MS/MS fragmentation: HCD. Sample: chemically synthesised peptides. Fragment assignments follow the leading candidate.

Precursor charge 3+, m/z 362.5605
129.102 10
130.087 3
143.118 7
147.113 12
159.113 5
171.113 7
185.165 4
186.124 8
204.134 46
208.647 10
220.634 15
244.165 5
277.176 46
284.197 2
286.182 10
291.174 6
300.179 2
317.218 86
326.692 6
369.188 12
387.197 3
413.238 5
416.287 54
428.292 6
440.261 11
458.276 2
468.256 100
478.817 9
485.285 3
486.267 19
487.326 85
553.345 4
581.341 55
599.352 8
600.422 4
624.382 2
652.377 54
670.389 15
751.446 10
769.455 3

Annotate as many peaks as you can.
y1 147.113; y2 204.134; y3 317.218; y3²⁺ 159.113; y4 416.287; y4²⁺ 208.647; y5 487.326; y5²⁺ 244.165; y8²⁺ 428.292; y9²⁺ 478.817; b3 387.197; b4 486.267; b5 599.352; b5²⁺ 300.179; b6 670.389; b7 769.455; y1-H2O 129.102; y1-NH3 130.087; y2-H2O 186.124; b3-H2O 369.188; b4-H2O 468.256; b5-H2O 581.341; b5-H2O²⁺ 291.174; b6-H2O 652.377; b6-H2O²⁺ 326.692; b7-H2O 751.446; int AV-CO 143.118; int AV 171.113; int VIA 284.197

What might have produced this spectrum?
ETRVIAVLGK, secure, 99%

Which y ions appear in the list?
y1, y2, y3, y4, y5, y8 and y9.

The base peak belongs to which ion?
The ion b4-H2O accounts for m/z 468.256: the first 4 residues (ETRV), charge 1+ after loss of water.

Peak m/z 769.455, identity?
Ion b7 is the peak at m/z 769.455: the first 7 residues (ETRVIAV), charge 1+.

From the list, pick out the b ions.
b3, b4, b5, b6 and b7.